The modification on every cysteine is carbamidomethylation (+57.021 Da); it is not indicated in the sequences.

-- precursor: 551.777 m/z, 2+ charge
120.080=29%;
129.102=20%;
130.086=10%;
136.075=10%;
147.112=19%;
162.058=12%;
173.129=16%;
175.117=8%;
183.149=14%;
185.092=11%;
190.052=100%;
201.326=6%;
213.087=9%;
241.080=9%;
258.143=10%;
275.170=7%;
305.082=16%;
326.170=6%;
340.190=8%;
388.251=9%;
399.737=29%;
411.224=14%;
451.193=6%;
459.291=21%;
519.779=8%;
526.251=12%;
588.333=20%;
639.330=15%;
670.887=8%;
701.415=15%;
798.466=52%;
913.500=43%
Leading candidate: (ac)-M(ox)DPLEALQK, near certain, 99%
Formula: C47H79N11O17S; Calculated monoisotopic mass: 1101.5376 Da; Species: Caenorhabditis elegans; Neutral mass: 1101.539 Da; Residues the ladder does not order: none
Fragment ions: 129.102 [y1-H2O] | 130.086 [y1-NH3] | 147.112 [y1] | 162.058 [a1] | 185.092 [internal-DP-CO] | 190.052 [b1] | 213.087 [internal-DP] | 241.080 [b2-CH4SO] | 258.143 [y2-NH3] | 275.170 [y2] | 305.082 [b2] | 326.170 [internal-DPL] | 388.251 [y3] | 399.737 [y7^2] | 411.224 [internal-PLEA] | 459.291 [y4] | 588.333 [y5] | 701.415 [y6] | 798.466 [y7] | 913.500 [y8]

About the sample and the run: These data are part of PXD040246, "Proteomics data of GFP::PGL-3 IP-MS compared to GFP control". Sample source (organism): Caenorhabditis elegans. Experimental condition: material: embryos; treatment: heat stress (26 °C); extract: GFP-Trap immunoprecipitation. The digesting enzyme was trypsin. Mass spectrometer Orbitrap Exploris 480, fragmentation HCD.